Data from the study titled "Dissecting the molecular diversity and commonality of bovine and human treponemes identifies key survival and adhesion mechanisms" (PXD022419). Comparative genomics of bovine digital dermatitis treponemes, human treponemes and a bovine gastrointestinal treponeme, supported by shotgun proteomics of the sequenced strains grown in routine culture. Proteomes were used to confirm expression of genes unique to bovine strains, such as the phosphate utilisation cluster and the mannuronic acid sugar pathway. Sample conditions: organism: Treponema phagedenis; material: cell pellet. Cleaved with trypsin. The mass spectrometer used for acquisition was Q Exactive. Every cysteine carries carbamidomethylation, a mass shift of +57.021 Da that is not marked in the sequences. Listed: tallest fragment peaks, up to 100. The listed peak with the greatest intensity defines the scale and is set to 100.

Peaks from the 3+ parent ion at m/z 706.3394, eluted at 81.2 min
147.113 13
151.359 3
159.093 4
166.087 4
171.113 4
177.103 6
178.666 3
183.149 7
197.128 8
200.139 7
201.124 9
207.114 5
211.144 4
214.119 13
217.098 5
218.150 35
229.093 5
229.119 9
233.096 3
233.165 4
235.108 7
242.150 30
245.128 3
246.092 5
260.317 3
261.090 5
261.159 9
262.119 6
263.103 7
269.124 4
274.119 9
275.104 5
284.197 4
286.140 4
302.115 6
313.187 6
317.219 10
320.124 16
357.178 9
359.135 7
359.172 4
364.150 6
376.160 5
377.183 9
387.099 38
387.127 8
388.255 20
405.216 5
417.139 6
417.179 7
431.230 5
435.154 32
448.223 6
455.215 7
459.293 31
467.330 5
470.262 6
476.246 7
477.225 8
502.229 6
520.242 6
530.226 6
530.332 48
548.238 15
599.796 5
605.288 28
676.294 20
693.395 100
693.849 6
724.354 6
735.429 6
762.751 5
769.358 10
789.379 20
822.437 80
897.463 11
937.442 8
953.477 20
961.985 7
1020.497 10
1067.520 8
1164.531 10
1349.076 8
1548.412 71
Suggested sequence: DGFDLQLFNNMEYAAAVAK
Probability correct: 0.99
Alternative assignments: n/a
Chemical formula: C95H141N23O30S | Mass error: +1.3 ppm | Share of listed intensity explained: 64% | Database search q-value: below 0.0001 | Residues whose order the peaks leave open: D1-F3, F8-N9
Marked peaks: 147.113 (y1+), 171.113 (int(AV)), 200.139 (y2-H2O+), 201.124 (y2-NH3+), 207.114 (int(YA-CO)), 214.119 (int(AAA)), 218.150 (y2+), 229.093 (int(NN)), 229.119 (int(DL)), 233.096 (int(ME-CO)), 233.165 (int(LF-CO)), 235.108 (int(YA)), 242.150 (int(LQ)), 246.092 (int(NM)), 261.090 (int(ME)), 261.159 (int(LF)), 262.119 (int(FN)), 263.103 (int(FD)), 302.115 (b3-H2O+), 313.187 (int(AAAV)), 317.219 (y3+), 320.124 (b3+), 357.178 (int(DLQ)), 364.150 (int(EYA)), 376.160 (int(FNN)), 377.183 (int(YAAA)), 388.255 (y4+), 417.139 (b4-H2O+), 435.154 (b4+), 459.293 (y5+), 470.262 (int(DLQL)), 520.242 (a5+), 530.226 (b5-H2O+), 530.332 (y6+), 548.238 (b5+), 676.294 (b6+), 693.395 (y7+), 789.379 (b7+), 822.437 (y8+), 953.477 (y9+), 1067.520 (y10+), 1164.531 (b10+)